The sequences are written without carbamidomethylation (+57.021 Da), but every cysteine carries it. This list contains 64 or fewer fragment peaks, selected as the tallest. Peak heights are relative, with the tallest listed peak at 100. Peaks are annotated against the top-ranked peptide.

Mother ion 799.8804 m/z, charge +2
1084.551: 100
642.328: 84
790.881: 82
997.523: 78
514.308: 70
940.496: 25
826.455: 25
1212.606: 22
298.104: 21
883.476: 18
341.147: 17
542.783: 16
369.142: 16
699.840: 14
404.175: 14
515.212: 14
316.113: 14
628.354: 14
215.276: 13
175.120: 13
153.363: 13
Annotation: 175.120 y1 +R, 514.308 y4 +PNK, 628.354 y5 +N, 826.455 y7 +PT, 883.476 y8 +G, 940.496 y9 +G, 997.523 y10 +G, 1084.551 y11 +S, 542.783 y11^2, 1212.606 y12 +Q, 642.328 y13^2 +A, 699.840 y14^2 +D, 316.113 b3 +EAD, 515.212 b5 +AQ, 298.104 b3-18, 369.142 b4-18, 790.881 precursor-18^2
First choice: EADAQSGGGPTNPNKR, firm
Formula: C63H103N23O26
Mass error: +1.1 ppm
Bonds covered: 11 of 15
Residues whose order the peaks leave open: E1-A2, P10-T11, P13-K15

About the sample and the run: organism=Nasonia vitripennis. Digestion protease: trypsin. Instrument | Q Exactive HF.